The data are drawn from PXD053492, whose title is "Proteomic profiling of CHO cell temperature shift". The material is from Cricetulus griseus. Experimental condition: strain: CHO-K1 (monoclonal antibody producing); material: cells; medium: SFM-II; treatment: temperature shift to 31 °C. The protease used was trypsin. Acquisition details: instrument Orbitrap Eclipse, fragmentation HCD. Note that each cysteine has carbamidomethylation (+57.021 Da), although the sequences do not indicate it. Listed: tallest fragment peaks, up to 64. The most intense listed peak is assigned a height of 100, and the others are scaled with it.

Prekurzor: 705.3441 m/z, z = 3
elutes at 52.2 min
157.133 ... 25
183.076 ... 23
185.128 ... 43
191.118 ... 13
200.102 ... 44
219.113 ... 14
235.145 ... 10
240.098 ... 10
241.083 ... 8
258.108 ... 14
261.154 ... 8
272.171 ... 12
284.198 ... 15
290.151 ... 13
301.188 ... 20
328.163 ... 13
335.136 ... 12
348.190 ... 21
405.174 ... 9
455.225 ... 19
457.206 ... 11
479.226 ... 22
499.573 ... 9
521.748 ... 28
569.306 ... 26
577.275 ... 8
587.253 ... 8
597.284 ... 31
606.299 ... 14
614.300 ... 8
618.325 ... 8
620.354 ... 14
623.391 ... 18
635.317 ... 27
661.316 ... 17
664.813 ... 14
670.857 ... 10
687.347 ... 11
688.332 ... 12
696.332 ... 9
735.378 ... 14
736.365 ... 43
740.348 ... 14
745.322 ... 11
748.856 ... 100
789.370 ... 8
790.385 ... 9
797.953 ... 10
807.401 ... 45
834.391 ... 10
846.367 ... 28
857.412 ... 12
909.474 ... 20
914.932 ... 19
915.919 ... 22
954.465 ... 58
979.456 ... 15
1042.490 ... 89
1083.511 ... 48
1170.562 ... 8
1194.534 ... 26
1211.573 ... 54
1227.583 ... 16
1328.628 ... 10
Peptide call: LAVYGNPATGQPVTSSN(+0.98)HSGR - 70%; other - 30%
Peak identities:
157.133 ... 25 a2
183.076 ... 23 n/a
185.128 ... 43 b2
191.118 ... 13 n/a
200.102 ... 44 n/a
219.113 ... 14 n/a
235.145 ... 10 n/a
240.098 ... 10 n/a
241.083 ... 8 n/a
258.108 ... 14 n/a
261.154 ... 8 n/a
272.171 ... 12 n/a
284.198 ... 15 b3
290.151 ... 13 n/a
301.188 ... 20 n/a
328.163 ... 13 n/a
335.136 ... 12 internal YGN
348.190 ... 21 n/a
405.174 ... 9 n/a
455.225 ... 19 internal PATGQ
457.206 ... 11 n/a
479.226 ... 22 n/a
499.573 ... 9 n/a
521.748 ... 28 y10++
569.306 ... 26 n/a
577.275 ... 8 n/a
587.253 ... 8 n/a
597.284 ... 31 n/a
606.299 ... 14 n/a
614.300 ... 8 n/a
618.325 ... 8 b6
620.354 ... 14 n/a
623.391 ... 18 n/a
635.317 ... 27 n/a
661.316 ... 17 n/a
664.813 ... 14 y13++
670.857 ... 10 n/a
687.347 ... 11 n/a
688.332 ... 12 n/a
696.332 ... 9 n/a
735.378 ... 14 n/a
736.365 ... 43 n/a
740.348 ... 14 y15-NH3++
745.322 ... 11 y7
748.856 ... 100 y15++
789.370 ... 8 n/a
790.385 ... 9 n/a
797.953 ... 10 n/a
807.401 ... 45 n/a
834.391 ... 10 y17++
846.367 ... 28 y8
857.412 ... 12 n/a
909.474 ... 20 n/a
914.932 ... 19 n/a
915.919 ... 22 y18++
954.465 ... 58 n/a
979.456 ... 15 n/a
1042.490 ... 89 y10
1083.511 ... 48 n/a
1170.562 ... 8 y11
1194.534 ... 26 n/a
1211.573 ... 54 n/a
1227.583 ... 16 y12
1328.628 ... 10 y13